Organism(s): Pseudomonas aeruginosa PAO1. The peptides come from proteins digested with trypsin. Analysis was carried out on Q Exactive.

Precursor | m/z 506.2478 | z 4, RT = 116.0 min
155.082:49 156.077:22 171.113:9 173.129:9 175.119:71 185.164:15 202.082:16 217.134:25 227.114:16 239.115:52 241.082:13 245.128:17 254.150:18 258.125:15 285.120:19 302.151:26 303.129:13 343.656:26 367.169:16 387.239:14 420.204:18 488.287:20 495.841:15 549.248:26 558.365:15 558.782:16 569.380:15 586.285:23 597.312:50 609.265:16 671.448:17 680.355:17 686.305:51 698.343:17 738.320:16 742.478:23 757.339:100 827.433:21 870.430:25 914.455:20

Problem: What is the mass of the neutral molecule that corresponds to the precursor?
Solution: 2020.962 Da, where the mass equals 4 times (m/z − 1.00728).

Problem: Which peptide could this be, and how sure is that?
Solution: THQNQELGPFIAHEMNR
How sure: 0.99

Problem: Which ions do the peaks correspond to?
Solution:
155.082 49 int GP
156.077 22 ?
171.113 9 int LG
173.129 9 ?
175.119 71 y1
185.164 15 ?
202.082 16 ?
217.134 25 int PF-28
227.114 16 ?
239.115 52 b2
241.082 13 ?
245.128 17 int PF
254.150 18 ?
258.125 15 ?
285.120 19 ?
302.151 26 int GPF
303.129 13 ?
343.656 26 y5(2+)
367.169 16 b3
387.239 14 ?
420.204 18 y3
488.287 20 ?
495.841 15 ?
549.248 26 y4
558.365 15 ?
558.782 16 ?
569.380 15 ?
586.285 23 y10(2+)
597.312 50 ?
609.265 16 b5
671.448 17 ?
680.355 17 ?
686.305 51 y5
698.343 17 y12-18(2+)
738.320 16 b6
742.478 23 ?
757.339 100 y6
827.433 21 ?
870.430 25 y7
914.455 20 ?